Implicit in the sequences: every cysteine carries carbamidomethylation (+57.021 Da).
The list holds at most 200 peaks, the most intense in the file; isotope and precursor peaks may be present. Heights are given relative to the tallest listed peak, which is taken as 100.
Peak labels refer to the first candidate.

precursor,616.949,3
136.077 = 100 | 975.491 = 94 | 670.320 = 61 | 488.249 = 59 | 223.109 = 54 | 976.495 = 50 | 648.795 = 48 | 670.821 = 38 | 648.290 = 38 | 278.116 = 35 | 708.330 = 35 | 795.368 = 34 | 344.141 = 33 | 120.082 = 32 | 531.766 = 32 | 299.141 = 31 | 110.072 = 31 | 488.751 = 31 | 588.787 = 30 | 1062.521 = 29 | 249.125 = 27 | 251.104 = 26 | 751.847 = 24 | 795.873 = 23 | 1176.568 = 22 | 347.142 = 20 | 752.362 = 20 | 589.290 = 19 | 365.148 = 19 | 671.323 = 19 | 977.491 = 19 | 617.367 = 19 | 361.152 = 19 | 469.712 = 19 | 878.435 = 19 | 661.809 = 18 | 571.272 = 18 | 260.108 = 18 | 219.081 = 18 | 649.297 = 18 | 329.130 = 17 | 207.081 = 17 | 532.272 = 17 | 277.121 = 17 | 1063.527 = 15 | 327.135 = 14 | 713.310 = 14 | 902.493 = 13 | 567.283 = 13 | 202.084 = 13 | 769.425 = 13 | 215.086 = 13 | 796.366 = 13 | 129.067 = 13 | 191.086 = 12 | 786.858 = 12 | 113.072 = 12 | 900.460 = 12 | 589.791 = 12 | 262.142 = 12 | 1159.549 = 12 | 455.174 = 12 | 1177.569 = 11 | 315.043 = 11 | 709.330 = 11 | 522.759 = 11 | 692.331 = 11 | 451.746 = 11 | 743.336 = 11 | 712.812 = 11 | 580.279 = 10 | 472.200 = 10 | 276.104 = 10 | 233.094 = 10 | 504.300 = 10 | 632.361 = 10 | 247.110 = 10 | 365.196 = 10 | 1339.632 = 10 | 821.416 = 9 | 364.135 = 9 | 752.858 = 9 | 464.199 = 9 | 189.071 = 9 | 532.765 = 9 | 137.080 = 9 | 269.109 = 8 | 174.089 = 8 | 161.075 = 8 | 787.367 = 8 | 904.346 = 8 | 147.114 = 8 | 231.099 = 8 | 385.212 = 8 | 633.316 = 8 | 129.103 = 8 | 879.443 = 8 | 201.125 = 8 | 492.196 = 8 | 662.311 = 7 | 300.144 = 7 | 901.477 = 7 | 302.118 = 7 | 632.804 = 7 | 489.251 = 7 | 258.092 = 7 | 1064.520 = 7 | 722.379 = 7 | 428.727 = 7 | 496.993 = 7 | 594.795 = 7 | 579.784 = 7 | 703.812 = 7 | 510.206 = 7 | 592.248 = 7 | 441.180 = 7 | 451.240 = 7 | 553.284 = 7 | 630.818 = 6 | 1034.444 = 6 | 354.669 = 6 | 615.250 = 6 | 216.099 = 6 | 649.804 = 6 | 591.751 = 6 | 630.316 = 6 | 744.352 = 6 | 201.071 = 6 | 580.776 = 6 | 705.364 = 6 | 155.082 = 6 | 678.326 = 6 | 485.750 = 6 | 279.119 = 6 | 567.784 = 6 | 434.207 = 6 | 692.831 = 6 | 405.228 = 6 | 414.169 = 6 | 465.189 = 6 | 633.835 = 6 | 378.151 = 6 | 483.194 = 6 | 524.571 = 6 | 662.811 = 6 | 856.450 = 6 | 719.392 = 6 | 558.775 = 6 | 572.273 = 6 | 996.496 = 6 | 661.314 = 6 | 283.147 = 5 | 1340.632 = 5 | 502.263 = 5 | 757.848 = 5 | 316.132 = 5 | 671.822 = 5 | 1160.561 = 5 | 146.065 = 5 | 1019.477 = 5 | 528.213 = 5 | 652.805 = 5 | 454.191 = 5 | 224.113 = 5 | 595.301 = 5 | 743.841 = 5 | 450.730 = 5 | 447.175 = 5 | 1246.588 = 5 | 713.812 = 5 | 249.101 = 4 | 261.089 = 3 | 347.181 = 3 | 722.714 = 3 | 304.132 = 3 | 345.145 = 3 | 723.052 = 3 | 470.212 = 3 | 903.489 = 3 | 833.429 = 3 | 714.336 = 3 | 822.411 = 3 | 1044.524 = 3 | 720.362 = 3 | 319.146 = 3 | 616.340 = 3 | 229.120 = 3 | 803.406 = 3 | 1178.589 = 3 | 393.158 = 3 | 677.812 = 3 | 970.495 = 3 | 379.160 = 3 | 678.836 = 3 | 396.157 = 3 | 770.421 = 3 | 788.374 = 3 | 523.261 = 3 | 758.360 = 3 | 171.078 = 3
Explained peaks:
  110.072 imm. H
  129.067 b2
  136.077 imm. Y
  137.080 imm. Y isotope
  155.082 internal-PG
  174.089 internal-NS-CO
  189.071 y2-H2O
  191.086 internal-MS-CO
  201.071 internal-MS-H2O
  202.084 internal-NS
  207.081 y2
  219.081 internal-MS
  223.109 internal-SY-CO
  224.113 internal-SY-CO isotope
  233.094 internal-SY-H2O
  251.104 internal-SY
  258.092 internal-GMS-H2O
  260.108 b3
  269.109 internal-HM
  276.104 internal-GMS
  278.116 internal-YN
  279.119 internal-YN isotope
  299.141 internal-YY-CO
  300.144 internal-YY-CO isotope
  319.146 a4
  327.135 internal-YY
  329.130 b4-H2O
  344.141 y3
  345.145 y3 isotope
  347.142 b4
  354.669 y6++
  365.148 internal-YNS
  365.196 internal-HVQ
  396.157 internal-SYY-H2O
  405.228 internal-PGLH
  414.169 internal-SYY
  441.180 internal-YYN
  454.191 y4-H2O
  455.174 y4-NH3
  472.200 y4
  488.249 y9++
  488.751 y9++ isotope
  489.251 y9++ 2nd isotope
  492.196 b5-H2O
  504.300 internal-PGLHV
  510.206 b5
  522.759 y10-H2O++
  523.261 y10-H2O++ isotope
  528.213 internal-SYYN
  531.766 y10++
  532.272 y10++ isotope
  571.272 y5
  572.273 y5 isotope
  579.784 y11-H2O++
  580.279 y11-NH3++
  580.776 y11-NH3++ isotope
  588.787 y11++
  589.290 y11++ isotope
  589.791 y11++ 2nd isotope
  661.314 y12-H2O++
  661.809 y12-NH3++
  662.311 y12-NH3++ isotope
  662.811 y12-NH3++ 2nd isotope
  670.320 y12++
  670.821 y12++ isotope
  671.323 y12++ 2nd isotope
  671.822 y12++ 3rd isotope
  708.330 y6
  709.330 y6 isotope
  743.336 y13-NH3++
  743.841 y13-NH3++ isotope
  744.352 b14-H2O++
  751.847 y13++
  786.858 y14-NH3++
  787.367 y14-NH3++ isotope
  795.368 y14++
  795.873 y14++ isotope
  821.416 y7
  878.435 y8
  879.443 y8 isotope
  975.491 y9
  976.495 y9 isotope
  977.491 y9 2nd isotope
  1062.521 y10
  1063.527 y10 isotope
  1159.549 y11-NH3
  1160.561 y11-NH3 isotope
  1176.568 y11
  1177.569 y11 isotope
  1339.632 y12
  1340.632 y12 isotope
Call: AGMSYYNSPGLHVQHMG
Est. probability: 99%
Calculated mass: 1847.8083 Da
Matched intensity: 64%
Bond coverage: 14 of 16
Neutral mass: 1847.825 Da
Order not fixed by the main ion series: A1-G2, M16-G17

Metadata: Source organism: Homo sapiens. Peptides were fragmented with HCD.